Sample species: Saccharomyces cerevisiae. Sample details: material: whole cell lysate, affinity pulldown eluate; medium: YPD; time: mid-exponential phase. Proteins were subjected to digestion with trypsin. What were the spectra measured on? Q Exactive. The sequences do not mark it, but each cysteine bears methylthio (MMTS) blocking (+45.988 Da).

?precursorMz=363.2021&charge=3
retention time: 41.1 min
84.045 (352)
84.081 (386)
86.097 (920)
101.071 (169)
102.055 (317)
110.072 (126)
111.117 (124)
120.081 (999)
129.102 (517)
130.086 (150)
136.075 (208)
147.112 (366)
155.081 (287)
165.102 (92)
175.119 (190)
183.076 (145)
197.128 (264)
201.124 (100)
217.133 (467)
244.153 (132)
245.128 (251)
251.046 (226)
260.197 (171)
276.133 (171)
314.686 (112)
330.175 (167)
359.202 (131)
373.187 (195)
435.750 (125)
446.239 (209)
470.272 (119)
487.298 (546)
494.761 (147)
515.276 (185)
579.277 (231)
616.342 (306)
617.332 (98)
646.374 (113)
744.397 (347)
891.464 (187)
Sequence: VPFQEPSRK
How sure: 99%
Calculated mass: 1086.5822 Da; Precursor error: +2.1 ppm; Matched intensity: 57%; Bond coverage: 6 of 8; Measured neutral mass: 1086.584 Da
Fragment ions:
84.045 (352) [E-18 immonium]
84.081 (386) [K-17 immonium]
86.097 (920) [?]
101.071 (169) [Q immonium]
102.055 (317) [E immonium]
110.072 (126) [?]
111.117 (124) [?]
120.081 (999) [F immonium]
129.102 (517) [y_1-18]
130.086 (150) [y_1-17]
136.075 (208) [?]
147.112 (366) [y_1]
155.081 (287) [?]
165.102 (92) [?]
175.119 (190) [?]
183.076 (145) [?]
197.128 (264) [b_2]
201.124 (100) [?]
217.133 (467) [?]
244.153 (132) [y_4^2]
245.128 (251) [?]
251.046 (226) [?]
260.197 (171) [?]
276.133 (171) [?]
314.686 (112) [?]
330.175 (167) [y_8^3]
359.202 (131) [?]
373.187 (195) [internal PFQ]
435.750 (125) [?]
446.239 (209) [y_7^2]
470.272 (119) [y_4-17]
487.298 (546) [y_4]
494.761 (147) [y_8^2]
515.276 (185) [?]
579.277 (231) [?]
616.342 (306) [y_5]
617.332 (98) [?]
646.374 (113) [?]
744.397 (347) [y_6]
891.464 (187) [y_7]